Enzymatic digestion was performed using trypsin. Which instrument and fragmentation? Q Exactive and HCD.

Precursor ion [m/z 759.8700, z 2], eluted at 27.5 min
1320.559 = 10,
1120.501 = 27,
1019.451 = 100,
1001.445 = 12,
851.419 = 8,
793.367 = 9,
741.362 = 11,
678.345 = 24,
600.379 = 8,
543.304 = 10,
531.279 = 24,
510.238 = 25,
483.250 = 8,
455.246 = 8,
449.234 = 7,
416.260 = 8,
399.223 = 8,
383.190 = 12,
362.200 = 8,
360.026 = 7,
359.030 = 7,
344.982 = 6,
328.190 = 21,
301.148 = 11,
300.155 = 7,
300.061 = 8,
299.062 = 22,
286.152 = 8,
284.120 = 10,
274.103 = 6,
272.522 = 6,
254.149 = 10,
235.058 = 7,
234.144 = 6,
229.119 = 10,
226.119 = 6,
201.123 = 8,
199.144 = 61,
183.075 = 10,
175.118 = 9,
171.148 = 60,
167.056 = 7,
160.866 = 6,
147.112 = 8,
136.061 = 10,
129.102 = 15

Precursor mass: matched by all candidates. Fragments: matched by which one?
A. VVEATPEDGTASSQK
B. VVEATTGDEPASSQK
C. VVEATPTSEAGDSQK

Pick A, VVEATPEDGTASSQK. Matched b and y fragment ions: 11 for A, 9 for B and 8 for C.

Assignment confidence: probable
Peaks accounted for: 129.10 (y1-H2O+), 147.11 (y1+), 171.15 (a2+), 199.14 (b2+), 201.12 (VE-CO internal), 229.12 (VE internal), 274.10 (DGT internal), 300.16 (VEA internal), 328.19 (b3+), 362.20 (y3+), 399.22 (b4+), 449.23 (y4+), 510.24 (y10++), 678.35 (y7+), 793.37 (y8+), 1001.45 (y10-H2O+), 1019.45 (y10+), 1120.50 (y11+)